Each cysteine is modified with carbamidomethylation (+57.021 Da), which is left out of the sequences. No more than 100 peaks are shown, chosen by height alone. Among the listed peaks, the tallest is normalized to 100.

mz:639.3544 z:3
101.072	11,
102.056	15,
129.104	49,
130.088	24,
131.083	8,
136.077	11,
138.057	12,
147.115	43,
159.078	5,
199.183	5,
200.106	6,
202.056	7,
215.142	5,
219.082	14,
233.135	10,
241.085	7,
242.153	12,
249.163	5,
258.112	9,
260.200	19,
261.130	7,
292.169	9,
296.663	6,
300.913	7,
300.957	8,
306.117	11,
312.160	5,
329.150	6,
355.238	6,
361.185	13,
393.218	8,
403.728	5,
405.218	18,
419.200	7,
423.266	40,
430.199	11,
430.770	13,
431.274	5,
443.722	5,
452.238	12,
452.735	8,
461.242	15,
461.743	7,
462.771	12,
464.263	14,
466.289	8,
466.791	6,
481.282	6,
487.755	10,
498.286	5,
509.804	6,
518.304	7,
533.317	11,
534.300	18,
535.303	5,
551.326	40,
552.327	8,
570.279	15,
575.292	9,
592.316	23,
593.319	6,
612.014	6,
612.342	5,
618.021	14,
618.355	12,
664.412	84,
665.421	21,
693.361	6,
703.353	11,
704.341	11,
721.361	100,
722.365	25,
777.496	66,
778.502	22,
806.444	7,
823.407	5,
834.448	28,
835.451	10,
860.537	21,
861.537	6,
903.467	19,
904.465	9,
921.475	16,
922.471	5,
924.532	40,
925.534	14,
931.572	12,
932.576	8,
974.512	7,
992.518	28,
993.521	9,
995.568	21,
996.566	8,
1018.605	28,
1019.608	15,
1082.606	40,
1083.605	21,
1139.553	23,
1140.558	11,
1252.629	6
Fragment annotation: 147.12 is y(1) +K | 260.20 is y(2) +L | 423.27 is y(3) +Y | 551.33 is y(4) +Q | 664.41 is y(5) +L | 777.50 is y(6) +I | 924.53 is y(7) +M(ox) | 462.77 is y(7)^2 | 995.57 is y(8) +A | 498.29 is y(8)^2 | 1082.61 is y(9) +S | 292.17 is b(2) +KY | 393.22 is b(3) +T | 592.32 is b(5) +AQ | 296.66 is b(5)^2 | 721.36 is b(6) +E | 361.19 is b(6)^2 | 834.45 is b(7) +I | 921.48 is b(8) +S | 461.24 is b(8)^2 | 992.52 is b(9) +A | 1139.55 is b(10) +M(ox) | 570.28 is b(10)^2 | 1252.63 is b(11) +I | 129.10 is y(1)-H2O | 130.09 is y(1)-NH3 | 533.32 is y(4)-H2O | 534.30 is y(4)-NH3 | 860.54 is y(7)-CH4SO | 430.77 is y(7)-CH4SO^2 | 931.57 is y(8)-CH4SO | 466.29 is y(8)-CH4SO^2 | 1018.61 is y(9)-CH4SO | 575.29 is b(5)-NH3 | 703.35 is b(6)-H2O | 704.34 is b(6)-NH3 | 903.47 is b(8)-H2O | 452.24 is b(8)-H2O^2 | 974.51 is b(9)-H2O | 487.76 is b(9)-H2O^2 | 693.36 is a(6) | 618.02 is prec-CH4SO^3 | 131.08 is int SA-CO | 159.08 is int SA | 200.11 is int AQ | 219.08 is int AM(ox) | 233.14 is int M(ox)I-CO | 242.15 is int LQ | 258.11 is int QE | 261.13 is int M(ox)I | 306.12 is int SAM(ox) | 329.15 is int AQE | 355.24 is int ILQ | 405.22 is int LQY | 419.20 is int ISAM(ox) | 430.20 is int TAQE | 518.30 is int ILQY | 101.07 is imm Q | 102.06 is imm E | 136.08 is imm Y | 431.27 is y(7)-CH4SO^2 13C | 452.74 is b(8)-H2O^2 13C | 461.74 is b(8)^2 13C | 466.79 is y(8)-CH4SO^2 13C | 535.30 is y(4)-NH3 13C | 552.33 is y(4) 13C | 593.32 is b(5) 13C | 618.36 is prec-CH4SO^3 13C | 665.42 is y(5) 13C | 722.37 is b(6) 13C | 778.50 is y(6) 13C | 835.45 is b(7) 13C | 861.54 is y(7)-CH4SO 13C | 904.47 is b(8)-H2O 13C | 922.47 is b(8) 13C | 925.53 is y(7) 13C | 932.58 is y(8)-CH4SO 13C | 993.52 is b(9) 13C | 996.57 is y(8) 13C | 1019.61 is y(9)-CH4SO 13C | 1083.61 is y(9) 13C | 1140.56 is b(10) 13C
Sequence: KYTAQEISAM(ox)ILQYLK (99%)
Modified residues: oxidation on M10
Molecular formula: C87H142N20O26S
Mass error: +15.1 ppm
Intensity explained: 92%
Bond coverage: 13 of 15
Species: Carnobacterium maltaromaticum
Order taken from the database: K1-Y2, A4-Q5

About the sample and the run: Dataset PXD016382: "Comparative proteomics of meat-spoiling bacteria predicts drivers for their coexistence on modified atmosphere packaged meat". Sample details: material: bacterial cells; medium: meat simulation medium; time: exponential growth phase. For digestion, trypsin was used. Acquisition: HCD on Q Exactive HF-X.